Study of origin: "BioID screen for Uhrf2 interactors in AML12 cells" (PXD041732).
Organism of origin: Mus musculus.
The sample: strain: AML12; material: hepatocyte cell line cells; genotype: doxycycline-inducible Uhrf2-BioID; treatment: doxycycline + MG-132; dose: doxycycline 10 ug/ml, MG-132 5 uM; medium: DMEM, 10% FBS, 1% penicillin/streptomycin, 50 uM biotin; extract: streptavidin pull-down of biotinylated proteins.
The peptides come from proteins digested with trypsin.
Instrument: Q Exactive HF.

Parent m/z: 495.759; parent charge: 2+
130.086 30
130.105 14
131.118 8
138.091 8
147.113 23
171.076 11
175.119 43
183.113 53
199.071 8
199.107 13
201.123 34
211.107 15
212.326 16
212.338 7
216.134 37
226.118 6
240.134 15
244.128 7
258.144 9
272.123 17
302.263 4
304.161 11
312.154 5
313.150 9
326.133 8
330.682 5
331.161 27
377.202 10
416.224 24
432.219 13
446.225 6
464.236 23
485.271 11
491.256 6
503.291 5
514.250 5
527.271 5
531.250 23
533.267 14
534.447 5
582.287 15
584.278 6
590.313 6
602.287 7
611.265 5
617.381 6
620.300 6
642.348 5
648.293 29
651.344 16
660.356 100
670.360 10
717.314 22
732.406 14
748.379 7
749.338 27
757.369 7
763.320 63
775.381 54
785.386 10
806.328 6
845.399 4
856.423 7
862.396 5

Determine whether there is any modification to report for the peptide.
No, none.

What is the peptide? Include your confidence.
SKDPVSTEK (99%)

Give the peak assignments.
660.356 -> y6 | 775.381 -> y7 | 216.134 -> b2 | 130.086 -> y1-NH3 | 331.161 -> b3 | 147.113 -> y1 | 464.236 -> y4 | 199.107 -> b2-NH3 | 377.202 -> y3 | 258.144 -> y2-H2O | 313.150 -> b3-H2O | 757.369 -> y7-H2O | 446.225 -> y4-H2O | 642.348 -> y6-H2O | 514.250 -> internal PVSTE | 330.682 -> y6^2+ | 312.154 -> internal DPV

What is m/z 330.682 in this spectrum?
The peak at m/z 330.682 is assigned to y6^2+, which represents the last 6 residues (PVSTEK), charge 2+.